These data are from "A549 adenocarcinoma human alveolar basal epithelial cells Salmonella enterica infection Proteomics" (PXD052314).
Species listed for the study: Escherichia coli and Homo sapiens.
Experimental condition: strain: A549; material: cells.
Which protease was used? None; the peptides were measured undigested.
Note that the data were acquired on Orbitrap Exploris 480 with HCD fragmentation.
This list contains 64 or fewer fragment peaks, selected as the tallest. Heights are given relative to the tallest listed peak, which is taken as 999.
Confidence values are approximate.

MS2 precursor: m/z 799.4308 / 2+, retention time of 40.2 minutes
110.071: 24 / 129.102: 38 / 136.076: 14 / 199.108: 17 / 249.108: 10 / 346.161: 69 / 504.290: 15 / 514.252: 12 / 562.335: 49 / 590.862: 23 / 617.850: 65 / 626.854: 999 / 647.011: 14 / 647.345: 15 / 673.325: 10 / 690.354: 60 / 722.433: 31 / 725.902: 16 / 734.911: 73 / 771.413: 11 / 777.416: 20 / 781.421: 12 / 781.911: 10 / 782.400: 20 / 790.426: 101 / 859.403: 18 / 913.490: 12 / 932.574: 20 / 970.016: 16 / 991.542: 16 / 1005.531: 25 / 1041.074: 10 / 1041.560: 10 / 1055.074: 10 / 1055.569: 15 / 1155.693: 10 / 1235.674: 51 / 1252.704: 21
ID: ELRRLAPITSDPTE
P(correct): 0.90
Modifications: none | Calculated mass: 1596.8471 Da | Intensity explained: 77% | Bond coverage: 5 of 13 | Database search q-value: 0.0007 | Stretches of unproven order: L2-A6, P7-D11
Peak labels: {"b11++": 626.85, "precursor-H2O++": 790.43, "y13++": 734.91, "y3": 346.16, "b11-H2O++": 617.85, "b11-NH3": 1235.67, "b6-NH3": 722.43, "b11": 1252.70, "b8-NH3": 932.57, "y8": 859.40, "internal PT": 199.11, "b13++": 725.90, "internal PITSD": 514.25, "y2": 249.11}